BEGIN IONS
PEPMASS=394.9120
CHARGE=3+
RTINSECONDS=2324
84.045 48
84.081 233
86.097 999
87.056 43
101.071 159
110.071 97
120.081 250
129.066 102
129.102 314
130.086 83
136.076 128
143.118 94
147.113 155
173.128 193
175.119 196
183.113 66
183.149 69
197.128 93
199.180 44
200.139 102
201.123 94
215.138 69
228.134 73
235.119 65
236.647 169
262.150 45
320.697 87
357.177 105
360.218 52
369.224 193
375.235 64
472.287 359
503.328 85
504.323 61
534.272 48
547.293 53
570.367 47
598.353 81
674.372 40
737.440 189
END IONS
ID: KIPTSALPISR, 99%
Molecular formula: C53H95N15O15 | Mass error: +0.8 ppm | Matched intensity: 43% | Bonds covered: 5 of 10 | Observed mass: 1181.714 Da | Order not fixed by the main ion series: K1-A6
Peak assignments: 84.08 K-NH3 immonium | 86.10 L/I immonium | 175.12 y1 | 228.13 y4-NH3^2 | 236.65 y4^2 | 262.15 y2 | 357.18 internal PTSA | 375.24 y3 | 472.29 y4 | 598.35 b6

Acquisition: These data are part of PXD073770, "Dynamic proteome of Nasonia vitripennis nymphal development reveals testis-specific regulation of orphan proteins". The sample was sourced from Nasonia vitripennis. The digestion used trypsin. The instrument in this experiment was Q Exactive HF.